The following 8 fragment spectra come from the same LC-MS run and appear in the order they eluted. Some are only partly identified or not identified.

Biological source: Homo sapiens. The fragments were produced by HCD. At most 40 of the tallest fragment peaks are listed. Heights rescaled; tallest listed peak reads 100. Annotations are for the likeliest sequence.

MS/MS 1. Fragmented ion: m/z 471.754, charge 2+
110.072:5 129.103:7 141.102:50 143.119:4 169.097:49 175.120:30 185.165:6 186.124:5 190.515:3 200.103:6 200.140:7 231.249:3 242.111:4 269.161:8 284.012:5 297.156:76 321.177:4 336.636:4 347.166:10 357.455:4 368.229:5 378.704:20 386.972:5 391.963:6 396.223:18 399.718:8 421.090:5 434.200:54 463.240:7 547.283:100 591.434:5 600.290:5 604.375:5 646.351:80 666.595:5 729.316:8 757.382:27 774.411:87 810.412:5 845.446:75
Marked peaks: 175.12 (y1 +R); 347.17 (y3 +GD); 434.20 (y4 +S); 547.28 (y5 +L); 646.35 (y6 +V); 774.41 (y7 +Q); 845.45 (y8 +A); 169.10 (b2 +PA); 297.16 (b3 +Q); 396.22 (b4 +V); 757.38 (y7-NH3); 378.70 (y7-H2O^2); 141.10 (a2); 269.16 (a3); 368.23 (a4); 463.24 (prec-NH3^2); 200.10 (internal-AQ)
Candidate: PAQVLSGDR
Conf.: near certain
Molecular formula: C39H67N13O14; Order not shown by the fragments: G7-D8

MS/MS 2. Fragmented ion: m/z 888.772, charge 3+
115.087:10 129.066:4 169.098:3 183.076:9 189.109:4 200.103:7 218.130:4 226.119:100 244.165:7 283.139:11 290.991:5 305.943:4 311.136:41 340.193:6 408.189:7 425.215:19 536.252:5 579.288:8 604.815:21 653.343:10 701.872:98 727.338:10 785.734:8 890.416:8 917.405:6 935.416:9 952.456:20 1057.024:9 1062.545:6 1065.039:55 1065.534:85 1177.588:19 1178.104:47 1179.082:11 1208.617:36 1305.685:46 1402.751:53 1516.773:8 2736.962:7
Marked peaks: 244.17 (y2 +PK); 1208.62 (y11); 604.82 (y11^2); 1305.69 (y12 +P); 653.34 (y12^2); 1402.75 (y13 +P); 701.87 (y13^2); 1516.77 (y14 +N); 1065.04 (y21^2); 1177.59 (y23^2 +PQ); 183.08 (b2 +[-17.0265]-QA); 311.14 (b3 +Q); 408.19 (b4 +P); 536.25 (b5 +Q); 283.14 (a3); 169.10 (internal-PA); 200.10 (internal-AQ); 226.12 (internal-QP); 425.22 (internal-AQPQ); 579.29 (internal-PQPANA); 1065.53 (y21^2 iso1)
Candidate: [-17.0265]-QAQPQPANAASTNPPPPETSNPNKPK
Conf.: very likely
Molecular formula: C114H178N34O40; Order not shown by the fragments: Q1-A2, P6-T12, P16-K24, P25-K26

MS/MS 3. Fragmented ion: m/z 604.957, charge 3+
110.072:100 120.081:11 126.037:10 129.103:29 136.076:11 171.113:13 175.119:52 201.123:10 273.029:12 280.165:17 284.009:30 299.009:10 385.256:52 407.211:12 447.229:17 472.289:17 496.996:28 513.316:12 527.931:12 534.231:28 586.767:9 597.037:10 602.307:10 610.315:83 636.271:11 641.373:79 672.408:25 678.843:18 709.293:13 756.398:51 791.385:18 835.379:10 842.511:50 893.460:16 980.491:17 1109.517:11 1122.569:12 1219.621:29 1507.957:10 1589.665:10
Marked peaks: 175.12 (y1 +R); 385.26 (y3 +PL); 513.32 (y4 +Q); 641.37 (y6 +GA); 756.40 (y7 +D); 893.46 (y8 +H); 447.23 (y8^2); 980.49 (y9 +S); 1122.57 (y11 +AA); 1219.62 (y12 +P); 610.32 (y12^2); 678.84 (y13^2 +H); 110.07 (imm. H)
Candidate: TMSHHPAASHDGAQPLR
Conf.: near certain
Molecular formula: C75H117N27O24S; Order not shown by the fragments: T1-H4, G12-A13, P15-L16

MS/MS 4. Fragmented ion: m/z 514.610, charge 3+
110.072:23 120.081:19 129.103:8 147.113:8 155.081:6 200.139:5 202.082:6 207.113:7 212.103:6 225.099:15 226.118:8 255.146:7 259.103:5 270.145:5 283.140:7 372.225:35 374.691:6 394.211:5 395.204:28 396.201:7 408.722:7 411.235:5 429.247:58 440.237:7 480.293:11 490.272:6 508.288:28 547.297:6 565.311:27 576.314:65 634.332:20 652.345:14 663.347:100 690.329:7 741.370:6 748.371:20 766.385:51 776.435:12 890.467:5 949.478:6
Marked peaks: 147.11 (y1 +K); 372.23 (y4 +PGA); 429.25 (y5 +G); 576.31 (y6 +F); 663.35 (y7 +S); 776.44 (y8 +L); 890.47 (y9 +N); 225.10 (b2 +HS); 395.20 (b4 +LG); 508.29 (b5 +L); 565.31 (b6 +G); 652.35 (b7 +S); 766.39 (b8 +N); 440.24 (b9^2 +L); 634.33 (b13^2); 129.10 (y1-H2O); 200.14 (y2-H2O); 547.30 (b6-H2O); 748.37 (b8-H2O); 374.69 (b8-H2O^2); 949.48 (b10-NH3); 480.29 (a5); 155.08 (internal-GP); 202.08 (internal-SN); 212.10 (internal-GPG); 226.12 (internal-PGA); 259.10 (internal-GSN); 283.14 (internal-GPGA); 110.07 (imm. H); 120.08 (imm. F)
Candidate: HSLGLGSNLSFGPGAK
Conf.: near certain
Molecular formula: C68H108N20O21; Order not shown by the fragments: H1-S2, L3-G4, G14-A15

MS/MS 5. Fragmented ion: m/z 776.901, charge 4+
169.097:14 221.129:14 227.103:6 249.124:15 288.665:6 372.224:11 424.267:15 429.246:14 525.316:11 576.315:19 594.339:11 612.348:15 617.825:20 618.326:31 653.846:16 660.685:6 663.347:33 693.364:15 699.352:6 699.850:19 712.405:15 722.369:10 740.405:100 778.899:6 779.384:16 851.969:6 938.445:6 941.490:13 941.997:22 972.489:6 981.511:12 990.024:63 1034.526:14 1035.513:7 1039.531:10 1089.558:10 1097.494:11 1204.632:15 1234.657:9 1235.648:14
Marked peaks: 372.22 (y4); 429.25 (y5 +G); 576.32 (y6 +F); 288.67 (y6^2); 663.35 (y7 +S); 1034.53 (y11); 1204.63 (y13 +GL); 941.49 (y20^2); 990.02 (y21^2 +P); 981.51 (y21-NH3^2); 424.27 (internal-RPAV); 942.00 (y20^2 iso1)
Candidate: KRPAVTSQ[+0.9840]PC[+57.0215]PPAATHSLGLGSNLSFGPGAK
Conf.: toss-up
Other possibilities: KRPAVTSQPC[+57.0215]PPAATHSLGLGSNLSFGPGAK with an M+1 precursor (long shot)
A deamidated peptide is hard to tell from a heavier isotope of the unmodified one.

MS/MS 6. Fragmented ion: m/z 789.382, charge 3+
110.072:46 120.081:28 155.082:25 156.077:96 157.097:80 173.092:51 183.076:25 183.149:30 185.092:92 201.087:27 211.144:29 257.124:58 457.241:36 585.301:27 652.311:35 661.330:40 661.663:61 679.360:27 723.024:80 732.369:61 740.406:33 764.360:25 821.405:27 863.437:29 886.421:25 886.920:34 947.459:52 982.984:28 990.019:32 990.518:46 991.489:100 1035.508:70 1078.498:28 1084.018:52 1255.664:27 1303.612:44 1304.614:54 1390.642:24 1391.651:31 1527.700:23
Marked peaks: 156.08 (y1 +H); 257.12 (y2 +T); 457.24 (y4 +SL); 585.30 (y5 +Q); 732.37 (y6 +F); 947.46 (y8 +SQ); 1078.50 (y9 +M); 1303.61 (y11 +PQ); 652.31 (y11^2); 1390.64 (y12 +S); 1527.70 (y13 +H); 764.36 (y13^2); 886.42 (y15^2 +MI); 991.49 (y17^2 +PL); 201.09 (b2 +EA); 183.08 (b2-H2O); 173.09 (a2); 157.10 (internal-PS-CO); 183.15 (internal-PL-CO); 185.09 (internal-PS); 211.14 (internal-PL); 679.36 (internal-PLMIHS); 110.07 (imm. H); 120.08 (imm. F); 886.92 (y15^2 iso1); 1304.61 (y11 iso1); 1391.65 (y12 iso1)
Candidate: EAPSPLMIHSPQMSQFQSLTH
Conf.: near certain
Molecular formula: C103H160N28O32S2; Order not shown by the fragments: E1-A2, P3-S4, P5-L6, M7-I8, P11-Q12, S14-Q15, S18-L19

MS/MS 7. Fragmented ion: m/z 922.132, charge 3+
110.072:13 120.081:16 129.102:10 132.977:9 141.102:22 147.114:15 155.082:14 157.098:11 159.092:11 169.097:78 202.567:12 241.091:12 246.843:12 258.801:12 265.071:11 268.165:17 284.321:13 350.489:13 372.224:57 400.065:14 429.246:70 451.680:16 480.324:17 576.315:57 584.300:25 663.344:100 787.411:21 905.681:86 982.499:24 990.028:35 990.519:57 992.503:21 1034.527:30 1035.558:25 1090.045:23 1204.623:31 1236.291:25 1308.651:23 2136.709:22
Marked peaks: 147.11 (y1 +K); 372.22 (y4 +PGA); 429.25 (y5 +G); 576.32 (y6 +F); 663.34 (y7 +S); 1034.53 (y11); 1204.62 (y13 +GL); 990.03 (y21^2); 129.10 (y1-H2O); 110.07 (imm. H); 120.08 (imm. F)
Candidate: [+42.0106]-AVTSQPC[+57.0215]PPAATHSLGLGSNLSFGPGAK
Conf.: very likely
Molecular formula: C120H190N34O39S; Order not shown by the fragments: A1-C7, P8-L15, G16-L17, G18-L21, P25-A27

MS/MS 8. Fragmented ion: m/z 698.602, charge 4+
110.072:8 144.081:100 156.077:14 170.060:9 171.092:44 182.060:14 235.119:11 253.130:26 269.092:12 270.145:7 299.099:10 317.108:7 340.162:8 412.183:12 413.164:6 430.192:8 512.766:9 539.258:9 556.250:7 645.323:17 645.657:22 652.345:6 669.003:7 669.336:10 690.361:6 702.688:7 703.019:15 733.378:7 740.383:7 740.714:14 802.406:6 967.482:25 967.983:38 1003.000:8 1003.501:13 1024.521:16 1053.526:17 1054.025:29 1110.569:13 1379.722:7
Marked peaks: 156.08 (y1 +H); 253.13 (y2 +P); 340.16 (y3 +S); 539.26 (y5 +AQ); 652.35 (y6 +L); 1024.52 (y10); 512.77 (y10^2); 733.38 (y14^2); 967.48 (y18^2); 645.32 (y18^3); 1003.00 (y19^2 +A); 669.00 (y19^3); 235.12 (y2-H2O); 556.25 (internal-PSFHS); 110.07 (imm. H); 645.66 (y18^3 iso1); 669.34 (y19^3 iso1); 967.98 (y18^2 iso1); 1003.50 (y19^2 iso1)
Candidate: [+42.0106]-WSSSLLAAPSFHSPEKPGAFLAQSPH
Conf.: very likely
Molecular formula: C129H187N33O37; Order not shown by the fragments: W1-A7, P9-H12, S13-K16, P17-F20, A22-Q23